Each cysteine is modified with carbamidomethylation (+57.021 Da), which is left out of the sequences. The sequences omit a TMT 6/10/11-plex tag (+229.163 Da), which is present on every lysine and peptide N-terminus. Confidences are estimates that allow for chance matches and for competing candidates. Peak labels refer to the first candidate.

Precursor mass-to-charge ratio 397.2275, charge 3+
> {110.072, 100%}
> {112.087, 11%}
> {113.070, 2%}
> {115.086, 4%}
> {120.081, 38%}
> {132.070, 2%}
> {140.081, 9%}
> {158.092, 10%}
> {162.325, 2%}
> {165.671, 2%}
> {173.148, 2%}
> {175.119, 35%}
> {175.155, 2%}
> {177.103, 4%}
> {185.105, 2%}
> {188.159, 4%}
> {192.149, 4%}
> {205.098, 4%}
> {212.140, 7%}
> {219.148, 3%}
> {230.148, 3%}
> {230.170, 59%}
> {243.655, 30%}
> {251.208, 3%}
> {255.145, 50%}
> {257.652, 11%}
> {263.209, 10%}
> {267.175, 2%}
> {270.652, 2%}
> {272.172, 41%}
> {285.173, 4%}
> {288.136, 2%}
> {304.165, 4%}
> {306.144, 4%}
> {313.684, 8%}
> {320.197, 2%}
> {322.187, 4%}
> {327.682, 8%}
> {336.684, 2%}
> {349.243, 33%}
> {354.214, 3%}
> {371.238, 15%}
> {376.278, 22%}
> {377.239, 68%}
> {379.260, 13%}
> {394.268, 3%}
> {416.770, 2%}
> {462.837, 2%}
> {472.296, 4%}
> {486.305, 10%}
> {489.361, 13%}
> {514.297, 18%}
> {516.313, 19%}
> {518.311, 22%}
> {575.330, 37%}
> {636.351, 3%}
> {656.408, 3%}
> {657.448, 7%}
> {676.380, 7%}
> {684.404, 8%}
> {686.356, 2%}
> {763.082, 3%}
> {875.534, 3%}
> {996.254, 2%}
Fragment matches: 175.119 y1 +R; 272.172 y2 +P; 371.238 y3 +V; 518.311 y4 +F; 575.330 y5 +G; 676.380 y6 +T; 377.239 b1 +F; 514.297 b2 +H; 257.652 b2^2+; 336.684 b4^2+ +TG; 158.092 y1-NH3; 255.145 y2-NH3; 354.214 y3-NH3; 327.682 b4-H2O^2+; 349.243 a1; 486.305 a2; 177.103 int. GF-CO; 205.098 int. GF; 288.136 int. TGF-H2O; 304.165 int. GFV; 306.144 int. TGF; 110.072 Imm-H; 112.087 Imm-R-NH3; 120.081 Imm-F; 230.170 tag ion
Best match: FHTGFVPR, probability 99%
Elemental formula: C54[13C]4H85N14[15N]O12; Matched intensity: 73%; Observed mass: 1188.661 Da; Termini: one end was not made by the enzyme

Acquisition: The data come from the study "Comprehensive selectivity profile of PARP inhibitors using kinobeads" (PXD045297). The sample was obtained from Homo sapiens. Conditions of this sample: material: lysate mix of HEK293, K-562, HepG2 cells and placenta; method: kinobeads pull-down, TMT labelled. Digest: trypsin.